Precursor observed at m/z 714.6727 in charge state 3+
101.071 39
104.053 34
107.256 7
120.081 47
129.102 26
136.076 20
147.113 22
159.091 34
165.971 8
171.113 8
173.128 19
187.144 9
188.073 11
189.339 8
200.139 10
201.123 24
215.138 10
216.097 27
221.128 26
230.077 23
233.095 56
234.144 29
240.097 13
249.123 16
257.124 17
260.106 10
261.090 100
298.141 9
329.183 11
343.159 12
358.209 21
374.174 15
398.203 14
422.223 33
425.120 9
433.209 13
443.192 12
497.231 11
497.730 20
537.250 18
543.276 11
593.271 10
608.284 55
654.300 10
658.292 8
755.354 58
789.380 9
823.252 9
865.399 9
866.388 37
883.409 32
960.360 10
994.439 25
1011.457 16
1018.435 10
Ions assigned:
147.113 y1 +K
234.144 y2 +S
422.223 y4 +ST
537.250 y5 +D
608.284 y6 +A
755.354 y7 +F
883.409 y8 +Q
261.090 b2 +MQ[Deamidated]
374.174 b3 +L
789.380 b7
129.102 y1-H2O
865.399 y8-H2O
866.388 y8-NH3
433.209 y8-H2O 2+
994.439 y9-NH3
497.231 y9-H2O 2+
497.730 y9-NH3 2+
443.192 b4-H2O
658.292 b6-H2O
233.095 a2
173.128 internal-LS-CO
201.123 internal-LS
216.097 internal-SQ
230.077 internal-DN
257.124 internal-QQ
329.183 internal-LSQ
343.159 internal-LDN
101.071 immonium Q
104.053 immonium M
120.081 immonium F
Assignment: MQ[Deamidated]LSQSLDNLQQFADSTSK (prob. 0.98)
Modified residues: deamidation on Q2
Monoisotopic mass: 2140.9947 Da
Explained intensity: 73%
Order not shown by the fragments: M1-Q2, S4-L7, D8-Q11, S16-T17

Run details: Sample source (organism): Salmo salar. The sample: material: blood serum. Proteins were digested with trypsin. Precursors were fragmented using HCD; instrument: Q Exactive.